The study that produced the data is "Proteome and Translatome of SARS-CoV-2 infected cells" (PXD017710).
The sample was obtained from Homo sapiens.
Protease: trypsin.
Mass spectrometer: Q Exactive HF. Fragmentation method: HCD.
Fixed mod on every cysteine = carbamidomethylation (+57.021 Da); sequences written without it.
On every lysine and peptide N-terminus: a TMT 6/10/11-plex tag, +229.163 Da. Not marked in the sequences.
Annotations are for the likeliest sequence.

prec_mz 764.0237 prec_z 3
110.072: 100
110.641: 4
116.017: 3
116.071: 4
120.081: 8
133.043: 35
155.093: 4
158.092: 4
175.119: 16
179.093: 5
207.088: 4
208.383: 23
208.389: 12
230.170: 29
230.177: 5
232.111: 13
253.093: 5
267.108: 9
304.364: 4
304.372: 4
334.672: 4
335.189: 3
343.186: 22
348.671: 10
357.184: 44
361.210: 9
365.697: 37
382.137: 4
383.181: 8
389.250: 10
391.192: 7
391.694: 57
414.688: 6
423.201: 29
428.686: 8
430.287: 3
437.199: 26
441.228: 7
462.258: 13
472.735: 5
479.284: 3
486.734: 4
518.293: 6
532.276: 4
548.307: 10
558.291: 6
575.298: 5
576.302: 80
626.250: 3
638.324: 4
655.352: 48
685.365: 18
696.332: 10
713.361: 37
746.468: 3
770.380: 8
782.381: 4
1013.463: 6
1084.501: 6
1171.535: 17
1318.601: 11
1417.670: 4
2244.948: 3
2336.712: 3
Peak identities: 175.119 -> y1; 389.250 -> y3; 518.293 -> y4; 655.352 -> y5; 770.380 -> y6; 1013.463 -> y8; 1084.501 -> y9; 1171.535 -> y10; 1318.601 -> y11; 1417.670 -> y12; 361.210 -> b1; 462.258 -> b2; 576.302 -> b3; 713.361 -> b4; 357.184 -> b4^2+; 437.199 -> b5^2+; 486.734 -> b6^2+; 158.092 -> y1-NH3; 638.324 -> y5-NH3; 558.291 -> b3-H2O; 348.671 -> b4-NH3^2+; 428.686 -> b5-NH3^2+; 548.307 -> a3; 685.365 -> a4; 253.093 -> int DH; 267.108 -> int HE; 382.137 -> int EDH; 110.072 -> imm H; 120.081 -> imm F; 133.043 -> imm C(cam); 230.170 -> cleaved tag
Potential peptides: {"MTNHCVFSANEDHETIR": "confident"}
Modifications: only the fixed ones
Molecular formula: C92[13C]4H149N28[15N]O32S2
Intensity explained: 66%
Bond coverage: 14 of 16
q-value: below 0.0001
Taxon: Homo sapiens
Precursor neutral mass: 2289.049 Da
Order not shown by the fragments: N10-E11, T15-I16